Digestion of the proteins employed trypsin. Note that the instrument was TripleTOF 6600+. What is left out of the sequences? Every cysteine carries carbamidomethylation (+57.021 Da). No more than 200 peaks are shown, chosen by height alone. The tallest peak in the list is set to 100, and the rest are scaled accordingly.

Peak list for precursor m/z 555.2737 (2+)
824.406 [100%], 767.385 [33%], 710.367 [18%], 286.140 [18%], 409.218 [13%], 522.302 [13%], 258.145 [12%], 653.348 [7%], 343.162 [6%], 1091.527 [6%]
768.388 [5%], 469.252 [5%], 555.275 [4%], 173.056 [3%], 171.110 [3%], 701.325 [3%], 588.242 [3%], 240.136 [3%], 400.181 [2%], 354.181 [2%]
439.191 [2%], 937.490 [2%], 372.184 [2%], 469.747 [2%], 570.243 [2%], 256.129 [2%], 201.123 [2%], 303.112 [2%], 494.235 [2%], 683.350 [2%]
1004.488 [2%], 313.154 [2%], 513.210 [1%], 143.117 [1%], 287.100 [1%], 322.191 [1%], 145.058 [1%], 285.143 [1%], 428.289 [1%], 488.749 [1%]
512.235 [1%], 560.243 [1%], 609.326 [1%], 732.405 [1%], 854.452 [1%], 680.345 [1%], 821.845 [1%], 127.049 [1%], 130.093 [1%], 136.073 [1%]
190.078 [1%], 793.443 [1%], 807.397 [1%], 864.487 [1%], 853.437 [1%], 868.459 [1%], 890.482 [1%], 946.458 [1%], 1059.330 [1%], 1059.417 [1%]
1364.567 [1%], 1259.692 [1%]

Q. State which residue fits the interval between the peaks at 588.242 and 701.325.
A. It works out to 113.083, which fits leucine or isoleucine (L/I) (residue mass 113.084).

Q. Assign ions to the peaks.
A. 322.19 y2; 409.22 y3; 522.30 y4; 653.35 y5; 710.37 y6; 767.39 y7; 824.41 y8; 937.49 y9; 469.25 y9++; 173.06 b2; 286.14 b3; 343.16 b4; 400.18 b5; 588.24 b7; 701.33 b8; 488.75 y10-H2O++; 439.19 b6-H2O; 570.24 b7-H2O; 145.06 a2; 258.15 a3; 555.28 prec++; 201.12 internal IS; 303.11 internal GGGM; 768.39 y7 M+1

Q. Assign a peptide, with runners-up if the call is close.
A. DGLGGGMISFR (99%)